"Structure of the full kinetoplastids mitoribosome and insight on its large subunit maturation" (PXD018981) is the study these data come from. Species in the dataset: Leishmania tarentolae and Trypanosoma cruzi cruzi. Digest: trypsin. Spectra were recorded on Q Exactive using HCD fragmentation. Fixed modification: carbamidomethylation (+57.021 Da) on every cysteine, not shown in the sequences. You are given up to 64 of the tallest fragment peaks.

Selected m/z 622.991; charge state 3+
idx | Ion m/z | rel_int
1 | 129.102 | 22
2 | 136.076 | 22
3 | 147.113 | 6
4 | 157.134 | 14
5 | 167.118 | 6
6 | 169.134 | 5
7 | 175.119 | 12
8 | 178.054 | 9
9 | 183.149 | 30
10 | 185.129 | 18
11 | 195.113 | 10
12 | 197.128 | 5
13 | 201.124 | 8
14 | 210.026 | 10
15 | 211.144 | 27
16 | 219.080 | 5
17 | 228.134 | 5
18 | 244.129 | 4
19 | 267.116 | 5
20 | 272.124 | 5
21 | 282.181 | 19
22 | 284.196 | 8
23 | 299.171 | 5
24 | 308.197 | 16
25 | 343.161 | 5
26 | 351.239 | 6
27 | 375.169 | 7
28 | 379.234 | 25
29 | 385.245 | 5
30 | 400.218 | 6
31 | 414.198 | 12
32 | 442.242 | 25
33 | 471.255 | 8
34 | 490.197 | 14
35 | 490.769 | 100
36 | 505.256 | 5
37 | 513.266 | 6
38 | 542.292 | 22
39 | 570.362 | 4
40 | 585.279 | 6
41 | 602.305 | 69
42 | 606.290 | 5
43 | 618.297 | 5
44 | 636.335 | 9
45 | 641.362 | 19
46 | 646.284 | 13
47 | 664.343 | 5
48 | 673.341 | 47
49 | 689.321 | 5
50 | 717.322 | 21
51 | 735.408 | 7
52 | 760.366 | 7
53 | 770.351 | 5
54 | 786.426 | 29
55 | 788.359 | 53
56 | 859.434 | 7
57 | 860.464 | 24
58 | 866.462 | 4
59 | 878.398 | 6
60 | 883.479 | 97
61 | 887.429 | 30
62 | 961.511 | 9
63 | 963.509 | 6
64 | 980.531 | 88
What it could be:
* DMKDGVAAVPPLAPSGWR: high, 99%
Mods: none; Explained intensity: 77%; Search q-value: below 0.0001; Protein match: Uncharacterized protein (LtaPh_1310700, A0A640KGW1); Position in protein: 216-233; Organism: Leishmania tarentolae; Neutral mass: 1865.951 Da; Residues whose order the peaks leave open: D1-K3, G5-V6, S15-W17
Interpreted peaks: internal LA-CO 157.13, internal PP-CO 167.12, internal VP-CO 169.13, y1 175.12, internal PL-CO 183.15, internal LA 185.13, internal PP 195.11, internal VP 197.13, internal PL 211.14, a2 219.08, internal GVA 228.13, internal KD 244.13, internal DGV 272.12, internal PLA 282.18, internal GVAA 299.17, internal PPL 308.20, internal DGVA 343.16, b3 375.17, internal PPLA 379.23, internal KDGV 400.22, y8 2+ 442.24, b4 490.20, y9 2+ 490.77, y4 505.26, y5-NH3 585.28, y5 602.31, b6 646.28, y6 673.34, b7 717.32, a8 760.37, b8-H2O 770.35, y7 786.43, b8 788.36, a9 859.43, y8 883.48, b9 887.43, y9-NH3 963.51, y9 980.53